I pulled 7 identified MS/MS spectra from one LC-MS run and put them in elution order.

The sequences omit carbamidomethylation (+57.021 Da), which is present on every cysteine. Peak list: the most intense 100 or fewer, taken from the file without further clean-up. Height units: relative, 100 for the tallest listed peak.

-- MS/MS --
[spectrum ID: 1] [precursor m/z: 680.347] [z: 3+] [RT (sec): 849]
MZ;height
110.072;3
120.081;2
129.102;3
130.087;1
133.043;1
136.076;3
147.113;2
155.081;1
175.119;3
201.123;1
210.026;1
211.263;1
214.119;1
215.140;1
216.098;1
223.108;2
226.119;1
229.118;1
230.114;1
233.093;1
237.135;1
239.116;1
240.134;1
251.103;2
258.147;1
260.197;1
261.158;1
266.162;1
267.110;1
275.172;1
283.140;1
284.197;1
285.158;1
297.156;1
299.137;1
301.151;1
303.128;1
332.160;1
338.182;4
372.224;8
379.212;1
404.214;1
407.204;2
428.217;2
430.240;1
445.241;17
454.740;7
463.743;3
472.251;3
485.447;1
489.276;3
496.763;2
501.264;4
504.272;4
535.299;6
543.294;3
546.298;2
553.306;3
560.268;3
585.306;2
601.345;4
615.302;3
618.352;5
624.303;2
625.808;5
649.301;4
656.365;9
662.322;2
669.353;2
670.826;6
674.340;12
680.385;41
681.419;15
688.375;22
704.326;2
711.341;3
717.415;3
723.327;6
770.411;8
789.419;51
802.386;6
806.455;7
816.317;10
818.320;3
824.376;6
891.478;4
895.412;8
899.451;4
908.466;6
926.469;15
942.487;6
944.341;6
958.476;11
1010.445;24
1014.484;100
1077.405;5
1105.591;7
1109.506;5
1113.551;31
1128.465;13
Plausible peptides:
1) TRVDALNEDVHTSIANQR (firm, 99%)
Matched intensity: 50%
Backbone bonds with an ion: 11 of 17
Source protein: Kinesin-like protein (PPAR00522_LOCUS15796, A0A7S0V742)
Ion assignments: imm H = 110.072, y1 = 175.119, internal SI = 201.123, internal VH = 237.135, internal VHT = 338.182, y8-18^2 = 454.740, y8^2 = 463.743, b4 = 472.251, y9-18^2 = 504.272, b5 = 543.294, y5 = 601.345, b11^2 = 625.808, b6 = 656.365, parent-18^3 = 674.340, y6 = 688.375, b13-17^2 = 711.341, b7 = 770.411, y7 = 789.419, b8 = 899.451, y8-18 = 908.466, y8 = 926.469, b9 = 1014.484, b10 = 1113.551

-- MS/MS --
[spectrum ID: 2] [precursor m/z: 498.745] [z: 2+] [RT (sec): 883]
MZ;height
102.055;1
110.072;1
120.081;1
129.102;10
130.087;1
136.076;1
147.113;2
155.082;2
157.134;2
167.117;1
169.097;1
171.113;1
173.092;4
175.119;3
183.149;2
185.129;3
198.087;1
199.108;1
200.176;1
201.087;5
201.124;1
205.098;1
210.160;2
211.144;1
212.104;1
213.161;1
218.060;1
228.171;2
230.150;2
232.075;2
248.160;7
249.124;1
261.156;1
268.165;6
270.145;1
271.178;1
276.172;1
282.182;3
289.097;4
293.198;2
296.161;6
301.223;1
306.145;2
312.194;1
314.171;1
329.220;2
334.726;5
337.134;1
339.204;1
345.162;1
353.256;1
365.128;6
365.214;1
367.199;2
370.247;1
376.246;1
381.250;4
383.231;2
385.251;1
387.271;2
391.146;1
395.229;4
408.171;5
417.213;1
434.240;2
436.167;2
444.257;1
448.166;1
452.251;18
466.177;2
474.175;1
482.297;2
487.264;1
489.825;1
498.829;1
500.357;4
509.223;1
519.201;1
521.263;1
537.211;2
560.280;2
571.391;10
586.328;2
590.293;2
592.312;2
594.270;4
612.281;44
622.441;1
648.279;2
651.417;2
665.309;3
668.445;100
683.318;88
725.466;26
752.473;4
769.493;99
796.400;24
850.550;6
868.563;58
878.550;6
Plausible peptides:
1) EAIACGFTK (firm, 99%)
Matched intensity: 37%
Backbone bonds with an ion: 7 of 8
Source protein: Acetohydroxy-acid reductoisomerase (PPAR00522_LOCUS1196, A0A7S0UNF4)
Ion assignments: a1 = 102.055, imm F = 120.081, y1-18 = 129.102, y1-17 = 130.087, y1 = 147.113, a2 = 173.092, b2 = 201.087, y2-18 = 230.150, y2 = 248.160, internal ACG = 289.097, b3-18 = 296.161, internal GFT = 306.145, b3 = 314.171, internal IAC = 345.162, internal CGF = 365.128, b4-18 = 367.199, y3 = 395.229, y4-18 = 434.240, internal ACGF = 436.167, y4 = 452.251, internal CGFT = 466.177, y5-18 = 594.270, y5 = 612.281, y6-18 = 665.309, y6 = 683.318, y7 = 796.400

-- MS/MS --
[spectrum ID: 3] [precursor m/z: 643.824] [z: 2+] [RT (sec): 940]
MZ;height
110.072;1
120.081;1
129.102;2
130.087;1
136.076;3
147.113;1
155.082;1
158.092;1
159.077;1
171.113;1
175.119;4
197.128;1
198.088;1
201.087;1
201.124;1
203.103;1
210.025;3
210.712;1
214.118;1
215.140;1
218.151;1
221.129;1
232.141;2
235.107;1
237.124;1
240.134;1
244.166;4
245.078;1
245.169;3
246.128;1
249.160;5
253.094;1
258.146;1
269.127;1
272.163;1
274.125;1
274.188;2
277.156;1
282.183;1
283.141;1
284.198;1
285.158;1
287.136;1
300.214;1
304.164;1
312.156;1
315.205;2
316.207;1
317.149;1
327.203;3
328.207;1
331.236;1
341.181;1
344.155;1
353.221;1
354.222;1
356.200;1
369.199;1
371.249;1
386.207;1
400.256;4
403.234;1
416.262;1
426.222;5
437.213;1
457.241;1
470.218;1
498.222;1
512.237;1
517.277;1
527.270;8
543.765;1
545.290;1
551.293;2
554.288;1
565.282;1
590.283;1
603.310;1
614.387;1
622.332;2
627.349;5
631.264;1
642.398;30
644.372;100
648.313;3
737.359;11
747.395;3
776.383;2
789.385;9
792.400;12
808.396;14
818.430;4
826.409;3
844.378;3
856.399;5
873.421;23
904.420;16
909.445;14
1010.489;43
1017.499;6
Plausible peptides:
1) YITTAGNYEVR (firm, 99%)
Matched intensity: 25%
Backbone bonds with an ion: 7 of 10
Source protein: MHD domain-containing protein (PPAR00522_LOCUS14685, A0A7S0V4I6)
Ion assignments: imm Y = 136.076, y1-17 = 158.092, y1 = 175.119, a2 = 249.160, y2 = 274.188, b2 = 277.156, internal TAGN = 344.155, y3-17 = 386.207, y3 = 403.234, y6 = 737.359, y7 = 808.396, y8 = 909.445, y9 = 1010.489

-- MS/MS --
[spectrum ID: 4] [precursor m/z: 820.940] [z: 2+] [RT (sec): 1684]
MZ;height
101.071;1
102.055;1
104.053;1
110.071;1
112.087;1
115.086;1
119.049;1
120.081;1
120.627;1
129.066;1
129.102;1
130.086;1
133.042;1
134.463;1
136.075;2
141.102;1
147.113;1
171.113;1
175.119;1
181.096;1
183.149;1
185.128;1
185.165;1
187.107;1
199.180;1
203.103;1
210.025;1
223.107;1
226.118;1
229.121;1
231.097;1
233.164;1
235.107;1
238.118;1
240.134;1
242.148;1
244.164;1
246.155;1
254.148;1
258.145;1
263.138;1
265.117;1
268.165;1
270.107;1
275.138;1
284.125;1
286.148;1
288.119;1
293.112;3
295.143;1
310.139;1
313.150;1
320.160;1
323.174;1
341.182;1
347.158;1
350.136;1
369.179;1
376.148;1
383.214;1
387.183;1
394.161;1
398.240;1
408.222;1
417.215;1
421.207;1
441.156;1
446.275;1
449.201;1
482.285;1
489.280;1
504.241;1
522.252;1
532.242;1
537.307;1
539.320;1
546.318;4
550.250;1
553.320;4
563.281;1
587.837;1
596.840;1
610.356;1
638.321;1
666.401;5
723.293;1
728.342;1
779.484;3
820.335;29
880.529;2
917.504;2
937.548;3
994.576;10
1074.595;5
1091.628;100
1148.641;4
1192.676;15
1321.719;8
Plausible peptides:
1) GVYETPGGTILAVAHR (firm, 99%)
Matched intensity: 79%
Backbone bonds with an ion: 12 of 15
Ion assignments: imm E = 102.055, imm H = 110.071, imm R-17 = 112.087, a2 = 129.102, imm Y = 136.075, internal AV = 171.113, y1 = 175.119, internal LA = 185.128, internal ET-28 = 203.103, internal ET = 231.097, internal AVA = 242.148, internal VY = 263.138, internal YE-28 = 265.117, internal YE = 293.112, internal TPGG = 313.150, b3 = 320.160, internal YET-18 = 376.148, y3 = 383.214, internal YET = 394.161, a4 = 421.207, b4 = 449.201, y4 = 482.285, y10-17^2 = 489.280, a5 = 522.252, b5-18 = 532.242, y11-18^2 = 537.307, internal PGGTIL = 539.320, y11^2 = 546.318, b5 = 550.250, y5 = 553.320, y12-18^2 = 587.837, y12^2 = 596.840, y6 = 666.401, y7 = 779.484, y8 = 880.529, y9 = 937.548, y10 = 994.576, y11-17 = 1074.595, y11 = 1091.628, y12 = 1192.676, y13 = 1321.719

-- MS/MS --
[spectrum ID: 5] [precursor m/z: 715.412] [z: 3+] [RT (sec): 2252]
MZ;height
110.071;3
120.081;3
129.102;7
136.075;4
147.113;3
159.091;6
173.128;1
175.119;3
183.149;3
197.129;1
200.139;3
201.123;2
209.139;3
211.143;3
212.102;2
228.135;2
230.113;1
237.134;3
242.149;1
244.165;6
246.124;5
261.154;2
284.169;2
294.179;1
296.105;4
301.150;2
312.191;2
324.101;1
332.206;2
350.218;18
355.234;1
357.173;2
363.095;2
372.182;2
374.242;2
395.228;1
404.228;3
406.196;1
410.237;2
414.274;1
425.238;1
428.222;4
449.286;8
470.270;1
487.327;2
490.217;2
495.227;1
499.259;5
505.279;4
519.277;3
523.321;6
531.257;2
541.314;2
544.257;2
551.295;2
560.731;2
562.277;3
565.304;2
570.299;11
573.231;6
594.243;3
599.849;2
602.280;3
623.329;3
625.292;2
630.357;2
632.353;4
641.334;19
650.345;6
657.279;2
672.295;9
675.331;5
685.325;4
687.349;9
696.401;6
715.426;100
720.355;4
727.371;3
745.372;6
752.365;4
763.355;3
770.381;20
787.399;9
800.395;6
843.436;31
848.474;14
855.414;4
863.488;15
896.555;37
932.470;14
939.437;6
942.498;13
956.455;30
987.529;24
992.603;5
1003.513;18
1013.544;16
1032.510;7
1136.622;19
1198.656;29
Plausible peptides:
1) LVHVPLCSDVKPALQLLNK (good, 90%)
Matched intensity: 15%
Backbone bonds with an ion: 7 of 18
Source protein: Acetolactate synthase (PPAR00522_LOCUS22260, A0A7S0YXN6)
Ion assignments: imm H = 110.071, y1-18 = 129.102, y1 = 147.113, y4^2 = 244.165, y2 = 261.154, b3-18 = 332.206, b3 = 350.218, y3 = 374.242, b4 = 449.286, y4 = 487.327, y15^2 = 848.474, y8 = 896.555
Likely also present: SWEDDKQWLWEAAAGSHK (3+), giving y2 = 284.169, y4 = 428.222, y5 = 499.259, y6 = 570.299, y7 = 641.334, y8 = 770.381, y9 = 956.455

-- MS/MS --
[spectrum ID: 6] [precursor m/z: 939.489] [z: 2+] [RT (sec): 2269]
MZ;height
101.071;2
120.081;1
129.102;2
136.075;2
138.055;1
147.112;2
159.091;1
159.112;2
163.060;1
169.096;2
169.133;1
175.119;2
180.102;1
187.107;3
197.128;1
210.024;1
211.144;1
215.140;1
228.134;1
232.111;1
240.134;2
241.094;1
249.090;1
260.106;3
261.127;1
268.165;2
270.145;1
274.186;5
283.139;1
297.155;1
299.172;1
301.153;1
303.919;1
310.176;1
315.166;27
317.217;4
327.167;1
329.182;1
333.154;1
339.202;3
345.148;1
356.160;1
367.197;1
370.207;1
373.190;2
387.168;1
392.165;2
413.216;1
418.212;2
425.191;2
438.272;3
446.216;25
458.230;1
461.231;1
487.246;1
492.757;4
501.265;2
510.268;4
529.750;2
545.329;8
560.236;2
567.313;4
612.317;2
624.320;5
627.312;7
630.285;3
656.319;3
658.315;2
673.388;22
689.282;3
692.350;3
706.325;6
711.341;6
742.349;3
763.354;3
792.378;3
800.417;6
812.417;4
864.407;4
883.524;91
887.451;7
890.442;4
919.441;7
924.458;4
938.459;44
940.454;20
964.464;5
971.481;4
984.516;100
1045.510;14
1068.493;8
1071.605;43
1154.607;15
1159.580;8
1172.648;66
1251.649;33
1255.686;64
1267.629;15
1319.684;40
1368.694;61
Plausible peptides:
1) SVQMIM[Oxidation]TSTPIGAVEGLK (firm, 98%)
Matched intensity: 45%
Backbone bonds with an ion: 10 of 17
Source protein: 3-hydroxyacyl-CoA dehydrogenase (PPAR00522_LOCUS4198, A0A7S0UTE4)
Ion assignments: imm Q = 101.071, y1-18 = 129.102, y1 = 147.112, a2 = 159.112, b2-18 = 169.096, b2 = 187.107, internal GAV = 228.134, internal PIG = 268.165, b3-18 = 297.155, b3 = 315.166, y3 = 317.217, internal PIGA = 339.202, internal QMI = 373.190, internal MIM[Oxidation] = 392.165, internal PIGAV = 438.272, y5 = 545.329, internal PIGAVE = 567.313, y7 = 673.388, b6 = 706.325, y9 = 883.524, y17-17^2 = 887.451, y11 = 1071.605, y12 = 1172.648, y13-64 = 1255.686, y13 = 1319.684

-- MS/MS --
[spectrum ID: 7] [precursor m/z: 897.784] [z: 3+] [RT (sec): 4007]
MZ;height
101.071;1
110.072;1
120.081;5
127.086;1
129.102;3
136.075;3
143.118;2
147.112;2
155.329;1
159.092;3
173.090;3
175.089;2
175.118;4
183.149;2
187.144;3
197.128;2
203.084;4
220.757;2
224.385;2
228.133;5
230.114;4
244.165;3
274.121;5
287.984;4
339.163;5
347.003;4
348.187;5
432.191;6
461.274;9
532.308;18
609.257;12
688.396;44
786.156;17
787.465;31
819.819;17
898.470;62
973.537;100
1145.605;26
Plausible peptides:
1) AMATQDDDATLTQLATAWVGVALGGSK (good, 90%)
Matched intensity: 58%
Backbone bonds with an ion: 9 of 26
Source protein: Coatomer subunit epsilon (PPAR00522_LOCUS17891, A0A7S0VBN2)
Ion assignments: imm Q = 101.071, y1-18 = 129.102, y1 = 147.112, imm W = 159.092, internal AT = 173.090, a2 = 175.089, b2 = 203.084, internal GVA = 228.133, internal TQ = 230.114, b3 = 274.121, y4 = 348.187, internal MATQ = 432.191, y5 = 461.274, y6 = 532.308, y8 = 688.396, y9 = 787.465, y10 = 973.537

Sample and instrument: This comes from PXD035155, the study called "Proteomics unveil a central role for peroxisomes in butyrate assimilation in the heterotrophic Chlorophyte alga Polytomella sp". The material is from Polytomella sp. SAG 198.80. The study asks which metabolic pathways let the non-photosynthetic green alga Polytomella sp. assimilate butyrate, a volatile fatty acid found in dark fermentation effluents. Cells were grown on acetate or butyrate at 1 gC/L, sampled in exponential phase and compared by label-free quantitative proteomics, with three biological replicates per carbon source. Experimental condition: strain: SAG 198.80; material: cells; medium: HBP medium with butyrate (1 gC/L); time: exponential growth phase. The protein sample was treated with trypsin for digestion. Instrument = Q Exactive HF.